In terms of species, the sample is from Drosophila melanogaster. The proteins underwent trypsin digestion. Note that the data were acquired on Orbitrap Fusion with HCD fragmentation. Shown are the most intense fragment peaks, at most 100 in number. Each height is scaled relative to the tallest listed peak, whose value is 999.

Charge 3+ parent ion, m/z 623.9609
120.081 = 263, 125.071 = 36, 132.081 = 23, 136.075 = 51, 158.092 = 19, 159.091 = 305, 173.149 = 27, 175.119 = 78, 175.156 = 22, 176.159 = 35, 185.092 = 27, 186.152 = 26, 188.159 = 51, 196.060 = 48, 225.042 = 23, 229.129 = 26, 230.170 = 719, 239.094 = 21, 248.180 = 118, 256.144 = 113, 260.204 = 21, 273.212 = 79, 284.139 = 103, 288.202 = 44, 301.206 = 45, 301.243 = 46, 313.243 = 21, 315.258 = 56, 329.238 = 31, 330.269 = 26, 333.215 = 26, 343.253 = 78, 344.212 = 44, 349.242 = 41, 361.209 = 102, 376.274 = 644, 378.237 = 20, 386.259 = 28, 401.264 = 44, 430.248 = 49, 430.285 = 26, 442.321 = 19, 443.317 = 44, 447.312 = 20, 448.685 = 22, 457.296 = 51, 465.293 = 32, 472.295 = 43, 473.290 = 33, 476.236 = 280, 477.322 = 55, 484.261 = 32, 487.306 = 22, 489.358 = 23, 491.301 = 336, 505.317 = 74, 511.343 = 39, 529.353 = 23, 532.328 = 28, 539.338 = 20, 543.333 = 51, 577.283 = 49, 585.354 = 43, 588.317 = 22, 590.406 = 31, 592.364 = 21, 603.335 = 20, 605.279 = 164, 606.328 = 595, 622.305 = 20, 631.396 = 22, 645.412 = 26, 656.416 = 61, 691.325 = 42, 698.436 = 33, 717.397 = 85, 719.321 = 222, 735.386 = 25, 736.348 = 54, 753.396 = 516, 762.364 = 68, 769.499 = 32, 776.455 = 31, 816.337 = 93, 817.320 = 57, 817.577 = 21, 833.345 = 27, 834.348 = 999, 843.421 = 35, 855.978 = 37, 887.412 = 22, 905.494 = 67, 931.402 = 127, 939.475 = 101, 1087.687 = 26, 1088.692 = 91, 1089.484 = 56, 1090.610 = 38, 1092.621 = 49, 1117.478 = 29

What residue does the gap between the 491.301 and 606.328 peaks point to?
That is a gap of 115.027, so it matches aspartate (D) (residue mass 115.027).

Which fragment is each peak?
{"376.274": "y1", "491.301": "y2", "606.328": "y3", "753.396": "y4", "939.475": "y5", "361.209": "b1", "476.236": "b2", "605.279": "b3", "719.321": "b4", "834.348": "b5", "931.402": "b6", "1117.478": "b7", "473.290": "y2-H2O", "588.317": "y3-H2O", "735.386": "y4-H2O", "816.337": "b5-H2O", "817.320": "b5-NH3", "333.215": "a1", "577.283": "a3", "691.325": "a4", "1089.484": "a7", "256.144": "internal PW-CO", "284.139": "internal PW", "120.081": "Imm-F", "159.091": "Imm-W", "230.170": "intact tag"}

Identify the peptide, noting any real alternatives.
1. (tmt)-MDENDPWFDDK(tmt) - 99%

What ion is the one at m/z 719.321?
m/z 719.321 = b4; the first 4 residues (MDEN), charge 1+.

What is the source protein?
RE32163p (Snx1, Q8MS29), residues 238 to 248.

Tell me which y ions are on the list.
y1, y2, y3, y4 and y5.